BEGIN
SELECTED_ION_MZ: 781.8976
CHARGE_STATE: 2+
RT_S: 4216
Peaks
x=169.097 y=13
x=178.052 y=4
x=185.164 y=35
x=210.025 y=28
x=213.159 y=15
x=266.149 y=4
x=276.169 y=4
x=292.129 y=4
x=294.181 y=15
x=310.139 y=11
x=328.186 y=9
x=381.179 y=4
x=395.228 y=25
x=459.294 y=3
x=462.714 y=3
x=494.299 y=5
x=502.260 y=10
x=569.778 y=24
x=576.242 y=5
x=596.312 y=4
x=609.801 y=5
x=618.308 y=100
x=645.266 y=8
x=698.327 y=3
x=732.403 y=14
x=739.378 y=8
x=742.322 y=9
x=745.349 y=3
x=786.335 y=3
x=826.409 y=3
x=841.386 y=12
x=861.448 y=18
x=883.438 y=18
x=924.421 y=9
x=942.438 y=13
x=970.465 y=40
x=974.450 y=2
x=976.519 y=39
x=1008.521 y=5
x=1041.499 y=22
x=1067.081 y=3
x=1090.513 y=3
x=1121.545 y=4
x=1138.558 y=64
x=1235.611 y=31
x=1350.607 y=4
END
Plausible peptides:
1. LVDPPASGSNMVTFK - 99%
Mods: none; Calculated monoisotopic mass: 1561.7810 Da; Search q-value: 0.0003; Residues whose order the peaks leave open: L1-V2, N10-M11, F14-K15
Ions assigned:
- y12++, 618.308
- y11, 1138.558
- y9, 970.465
- a2, 185.164
- y12, 1235.611
- y3, 395.228
- y11++, 569.778
- y10, 1041.499
- y8, 883.438
- y2, 294.181
- b2, 213.159
- int(PA), 169.097
- int(DPP), 310.139
- b3, 328.186
- y6, 739.378
- y12-NH3++, 609.801
- y4, 494.299
- y2-H2O, 276.169
- int(PPA), 266.149
- y11-NH3, 1121.545
- int(DPPA), 381.179
- y7, 826.409

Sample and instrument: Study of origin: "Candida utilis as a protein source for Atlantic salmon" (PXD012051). Source organism: Salmo salar. Experimental condition: material: blood plasma. Digestion protease: trypsin. The measurements were made on Q Exactive.